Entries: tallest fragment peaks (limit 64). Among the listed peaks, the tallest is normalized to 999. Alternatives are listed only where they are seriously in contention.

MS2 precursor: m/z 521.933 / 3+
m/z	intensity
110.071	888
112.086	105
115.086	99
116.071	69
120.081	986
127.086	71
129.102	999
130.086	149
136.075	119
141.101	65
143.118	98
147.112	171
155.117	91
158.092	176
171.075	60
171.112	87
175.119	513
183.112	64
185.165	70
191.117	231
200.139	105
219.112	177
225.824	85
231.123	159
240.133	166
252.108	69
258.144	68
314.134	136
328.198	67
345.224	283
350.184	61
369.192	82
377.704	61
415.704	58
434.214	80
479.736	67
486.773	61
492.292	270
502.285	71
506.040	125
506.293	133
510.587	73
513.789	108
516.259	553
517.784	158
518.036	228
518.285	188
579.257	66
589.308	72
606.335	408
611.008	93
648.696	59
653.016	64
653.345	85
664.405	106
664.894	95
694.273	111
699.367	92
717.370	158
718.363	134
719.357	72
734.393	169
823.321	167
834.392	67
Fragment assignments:
| m/z | ion |
|---|---|
| 120.081 | immonium F |
| 516.259 | precursor-NH3³⁺ |
| 175.119 | y(1) |
| 606.335 | y(5) |
| 345.224 | y(3) |
| 492.292 | y(4) |
| 158.092 | y(1)-NH3 |
| 734.393 | y(6) |
| 240.133 | b(2)-H2O |
| 717.370 | y(6)-NH3 |
| 314.134 | int(PTD) |
| 112.086 | immonium R-NH3 |
| 699.367 | b(6) |
| 589.308 | y(5)-NH3 |
| 258.144 | b(2) |
| 328.198 | y(3)-NH3 |
| 479.736 | b(8)²⁺ |
| 350.184 | b(6)²⁺ |
| 415.704 | b(7)²⁺ |
Sequence: KEKPTDMQNFGLR
Est. probability: 0.99
Mods: none
Elemental formula: C67H110N20O21S
Intensity explained: 41%
Backbone bonds with an ion: 7 of 12
Observed mass: 1562.777 Da

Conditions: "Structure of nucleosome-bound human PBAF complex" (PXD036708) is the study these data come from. Sample origin: Homo sapiens. Structural study of the recombinant 13-subunit human PBAF chromatin remodeling complex bound to an in vitro acetylated nucleosome in the ADP-BeF3 state. Cross-linking mass spectrometry of the PBAF-nucleosome complex supported cryo-EM model building; the three runs are repeat injections of one cross-linked sample. Sample conditions: strain: Expi293F; material: purified recombinant PBAF complex bound to acetylated nucleosome; treatment: DSS cross-linking with ADP-BeF3. The digest was prepared with trypsin. Acquisition: HCD on Q Exactive.